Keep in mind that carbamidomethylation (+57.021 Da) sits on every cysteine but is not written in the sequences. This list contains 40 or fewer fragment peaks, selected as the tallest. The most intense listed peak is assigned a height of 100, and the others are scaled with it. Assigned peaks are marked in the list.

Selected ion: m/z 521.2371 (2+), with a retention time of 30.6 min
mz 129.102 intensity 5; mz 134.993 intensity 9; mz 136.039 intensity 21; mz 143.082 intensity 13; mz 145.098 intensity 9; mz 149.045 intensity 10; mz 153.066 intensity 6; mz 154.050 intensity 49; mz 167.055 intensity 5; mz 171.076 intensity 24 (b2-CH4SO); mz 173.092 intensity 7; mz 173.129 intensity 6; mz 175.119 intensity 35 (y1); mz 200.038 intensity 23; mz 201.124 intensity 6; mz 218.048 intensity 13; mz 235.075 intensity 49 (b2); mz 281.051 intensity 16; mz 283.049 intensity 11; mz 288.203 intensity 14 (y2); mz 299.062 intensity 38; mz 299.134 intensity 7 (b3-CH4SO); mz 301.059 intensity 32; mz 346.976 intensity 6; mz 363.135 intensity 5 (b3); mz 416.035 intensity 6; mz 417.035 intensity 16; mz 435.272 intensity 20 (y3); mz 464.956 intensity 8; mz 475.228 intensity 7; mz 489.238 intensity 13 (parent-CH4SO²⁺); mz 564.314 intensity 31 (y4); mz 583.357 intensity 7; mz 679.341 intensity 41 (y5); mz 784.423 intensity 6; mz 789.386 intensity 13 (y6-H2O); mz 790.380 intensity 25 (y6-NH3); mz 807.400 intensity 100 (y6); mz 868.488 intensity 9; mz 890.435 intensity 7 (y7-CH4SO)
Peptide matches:
* SM[+15.9949]QDEFIR 99%
Modifications: oxidation on M2; Molecular formula: C43H68N12O16S; Calculated monoisotopic mass: 1040.4597 Da; Precursor mass error: -0.0 ppm; Bond coverage: 6 of 7; Source protein: Exocyst complex component 1 (EXOC1, Q9NV70); Protein positions: 849-856; Taxon: Homo sapiens; Precursor neutral mass: 1040.460 Da

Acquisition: Species of origin: Homo sapiens. Precursor fragmentation: HCD.